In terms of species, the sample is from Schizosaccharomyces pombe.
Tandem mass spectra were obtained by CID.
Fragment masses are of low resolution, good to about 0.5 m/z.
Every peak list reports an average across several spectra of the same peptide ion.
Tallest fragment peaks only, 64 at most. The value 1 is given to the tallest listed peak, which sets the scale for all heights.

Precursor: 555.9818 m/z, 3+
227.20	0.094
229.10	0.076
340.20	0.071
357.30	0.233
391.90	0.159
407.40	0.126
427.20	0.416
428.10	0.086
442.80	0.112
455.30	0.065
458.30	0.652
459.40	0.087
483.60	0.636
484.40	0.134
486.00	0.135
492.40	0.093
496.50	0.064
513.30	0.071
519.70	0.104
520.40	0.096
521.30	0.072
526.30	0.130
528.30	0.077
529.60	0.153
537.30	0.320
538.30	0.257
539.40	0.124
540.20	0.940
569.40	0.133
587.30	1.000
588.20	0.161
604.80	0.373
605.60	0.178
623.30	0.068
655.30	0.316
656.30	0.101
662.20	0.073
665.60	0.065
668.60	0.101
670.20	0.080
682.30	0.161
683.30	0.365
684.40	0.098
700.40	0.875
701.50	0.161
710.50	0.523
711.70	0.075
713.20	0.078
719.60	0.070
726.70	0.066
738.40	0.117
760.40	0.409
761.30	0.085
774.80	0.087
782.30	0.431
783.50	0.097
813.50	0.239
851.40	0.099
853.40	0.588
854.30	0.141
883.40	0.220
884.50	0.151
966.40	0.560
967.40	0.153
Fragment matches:
- 357.30: y3 +PIK
- 458.30: y4 +T
- 587.30: y5 +E
- 700.40: y6 +L
- 813.50: y7 +L
- 407.40: y7 2+
- 442.80: y8 2+ +A
- 492.40: y9 2+ +V
- 662.20: y12 2+ +PEI
- 719.60: y13 2+ +D
- 229.10: b2 +VE
- 683.30: b6
- 782.30: b7 +V
- 391.90: b7 2+
- 853.40: b8 +A
- 427.20: b8 2+
- 966.40: b9 +L
- 483.60: b9 2+
- 540.20: b10 2+ +L
- 604.80: b11 2+ +E
- 655.30: b12 2+ +T
- 760.40: b14 2+ +PI
- 340.20: y3-NH3
- 459.40: y4 iso1
- 588.20: y5 iso1
- 684.40: b6 iso1
- 701.50: y6 iso1
- 854.30: b8 iso1
- 967.40: b9 iso1
Top hit: VEDPEIVALLETPIK
Confidence: almost certain
Mods: none | Chemical formula: C76H128N16O25 | Calculated mass: 1664.9237 Da | Organism: Schizosaccharomyces pombe